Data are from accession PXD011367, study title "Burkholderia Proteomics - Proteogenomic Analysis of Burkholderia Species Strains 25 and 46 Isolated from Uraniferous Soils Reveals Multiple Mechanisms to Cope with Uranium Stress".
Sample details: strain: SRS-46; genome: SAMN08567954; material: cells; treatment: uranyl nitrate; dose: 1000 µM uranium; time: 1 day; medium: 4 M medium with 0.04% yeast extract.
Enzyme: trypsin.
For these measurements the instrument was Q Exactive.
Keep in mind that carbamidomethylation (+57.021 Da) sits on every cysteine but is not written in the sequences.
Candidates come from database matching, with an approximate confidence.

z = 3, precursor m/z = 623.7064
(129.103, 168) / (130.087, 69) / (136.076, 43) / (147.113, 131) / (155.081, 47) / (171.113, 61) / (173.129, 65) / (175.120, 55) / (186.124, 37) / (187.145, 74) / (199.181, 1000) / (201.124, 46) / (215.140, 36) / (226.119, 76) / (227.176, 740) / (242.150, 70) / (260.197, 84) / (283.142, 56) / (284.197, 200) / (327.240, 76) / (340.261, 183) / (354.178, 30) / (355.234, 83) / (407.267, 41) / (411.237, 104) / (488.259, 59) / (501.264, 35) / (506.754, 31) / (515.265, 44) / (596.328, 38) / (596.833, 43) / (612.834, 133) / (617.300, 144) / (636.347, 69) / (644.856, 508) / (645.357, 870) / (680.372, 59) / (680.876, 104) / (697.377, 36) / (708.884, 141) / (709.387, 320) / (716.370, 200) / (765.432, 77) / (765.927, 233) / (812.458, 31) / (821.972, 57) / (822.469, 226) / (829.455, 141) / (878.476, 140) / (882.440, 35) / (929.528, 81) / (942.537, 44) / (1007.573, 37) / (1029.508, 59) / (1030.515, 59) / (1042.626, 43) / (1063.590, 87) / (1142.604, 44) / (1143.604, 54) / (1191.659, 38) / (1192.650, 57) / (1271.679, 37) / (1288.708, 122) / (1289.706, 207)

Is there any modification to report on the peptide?
Negative.

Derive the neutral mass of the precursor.
Applying (m/z − 1.00728) × 3 yields 1868.097 Da.

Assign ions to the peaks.
* 147.113 = y1
* 260.197 = y2
* 407.267 = y3
* 411.237 = y7++
* 878.476 = y8
* 1063.590 = y10
* 1191.659 = y12
* 596.328 = y12++
* 1288.708 = y13
* 644.856 = y13++
* 680.372 = y14++
* 708.884 = y15++
* 765.432 = y16++
* 821.972 = y17++
* 227.176 = b2
* 340.261 = b3
* 129.103 = y1-H2O
* 130.087 = y1-NH3
* 1271.679 = y13-NH3
* 636.347 = y13-NH3++
* 199.181 = a2
* 155.081 = int PG
* 171.113 = int LG
* 186.124 = int GK
* 226.119 = int GAP
* 242.150 = int LGA
* 283.142 = int GAPG
* 284.197 = int LLG
* 355.234 = int LLGA
* 596.833 = y12++ isotope

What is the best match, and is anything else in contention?
LILLGAPGAGKGTQANFIK
Match confidence: confident

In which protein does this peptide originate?
Adenylate kinase (adk, A0AA88Z8J3, Burkholderia cepacia), residues 3 to 21 (other genes whose proteins hold it: 1).